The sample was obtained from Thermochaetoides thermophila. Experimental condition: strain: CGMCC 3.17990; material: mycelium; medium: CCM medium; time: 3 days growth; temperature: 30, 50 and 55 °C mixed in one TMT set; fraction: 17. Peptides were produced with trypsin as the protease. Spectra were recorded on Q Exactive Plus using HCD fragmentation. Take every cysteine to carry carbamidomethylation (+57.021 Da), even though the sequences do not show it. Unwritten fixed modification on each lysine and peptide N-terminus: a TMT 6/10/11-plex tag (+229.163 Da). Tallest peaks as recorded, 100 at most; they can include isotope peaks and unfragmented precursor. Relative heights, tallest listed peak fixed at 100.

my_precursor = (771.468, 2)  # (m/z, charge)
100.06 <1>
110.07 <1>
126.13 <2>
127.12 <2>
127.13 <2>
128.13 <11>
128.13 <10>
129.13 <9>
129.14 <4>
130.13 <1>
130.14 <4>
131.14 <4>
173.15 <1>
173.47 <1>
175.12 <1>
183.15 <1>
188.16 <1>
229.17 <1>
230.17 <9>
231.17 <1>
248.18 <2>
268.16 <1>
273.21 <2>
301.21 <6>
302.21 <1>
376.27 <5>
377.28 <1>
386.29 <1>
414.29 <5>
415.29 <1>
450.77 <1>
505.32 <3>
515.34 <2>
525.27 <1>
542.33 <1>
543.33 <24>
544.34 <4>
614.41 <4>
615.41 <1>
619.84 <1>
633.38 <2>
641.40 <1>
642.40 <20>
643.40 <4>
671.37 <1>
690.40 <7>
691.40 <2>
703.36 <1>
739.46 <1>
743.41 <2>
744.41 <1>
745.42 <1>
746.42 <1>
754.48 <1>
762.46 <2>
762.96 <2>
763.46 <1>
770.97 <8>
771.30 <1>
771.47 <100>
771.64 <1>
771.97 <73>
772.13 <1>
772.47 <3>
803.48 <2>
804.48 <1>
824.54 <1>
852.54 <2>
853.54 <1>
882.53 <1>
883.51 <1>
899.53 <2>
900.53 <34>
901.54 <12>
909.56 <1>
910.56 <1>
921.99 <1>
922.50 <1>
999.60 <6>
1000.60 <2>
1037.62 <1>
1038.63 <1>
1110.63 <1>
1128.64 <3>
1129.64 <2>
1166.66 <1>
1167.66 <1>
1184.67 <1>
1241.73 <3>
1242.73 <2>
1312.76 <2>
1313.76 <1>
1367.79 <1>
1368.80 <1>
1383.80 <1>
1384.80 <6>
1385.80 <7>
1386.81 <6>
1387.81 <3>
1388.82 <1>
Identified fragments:
mz,ion
376.27,y1+ +K
505.32,y2+ +E
633.38,y3+ +Q
690.40,y4+ +G
803.48,y5+ +I
900.53,y6+ +P
450.77,y6++
999.60,y7+ +V
1128.64,y8+ +E
1241.73,y9+ +L
301.21,b1+ +A
414.29,b2+ +L
543.33,b3+ +E
642.40,b4+ +V
739.46,b5+ +P
852.54,b6+ +I
909.56,b7+ +G
1037.62,b8+ +Q
1166.66,b9+ +E
882.53,y6-H2O+
883.51,y6-NH3+
1110.63,y8-H2O+
273.21,a1+
386.29,a2+
515.34,a3+
614.41,a4+
824.54,a6+
762.46,precursor-H2O++
762.96,precursor-NH3++
771.47,precursor++
268.16,PIG internal
525.27,PIGQE internal
230.17,whole tag
126.13,tag reporter
127.12,tag reporter
127.13,tag reporter
128.13,tag reporter
128.13,tag reporter
129.13,tag reporter
129.14,tag reporter
130.13,tag reporter
130.14,tag reporter
131.14,tag reporter
231.17,whole tag M+1
302.21,b1+ M+1
377.28,y1+ M+1
415.29,b2+ M+1
544.34,b3+ M+1
615.41,a4+ M+1
643.40,b4+ M+1
691.40,y4+ M+1
763.46,precursor-NH3++ M+1
771.97,precursor++ M+1
772.47,precursor++ M+2
804.48,y5+ M+1
853.54,b6+ M+1
901.54,y6+ M+1
910.56,b7+ M+1
1000.60,y7+ M+1
1038.63,b8+ M+1
1129.64,y8+ M+1
1167.66,b9+ M+1
1242.73,y9+ M+1
Leading candidate: ALEVPIGQEK 99%
Elemental formula: C64[13C]8H122N14[15N]2O20
Monoisotopic mass: 1540.9230 Da
Share of listed intensity explained: 88%
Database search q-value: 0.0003
Protein: Hydrolase-like protein (CTHT_0049390, G0SB94)
Residues: 696-705
Taxon: Chaetomium thermophilum
Stretches of unproven order: none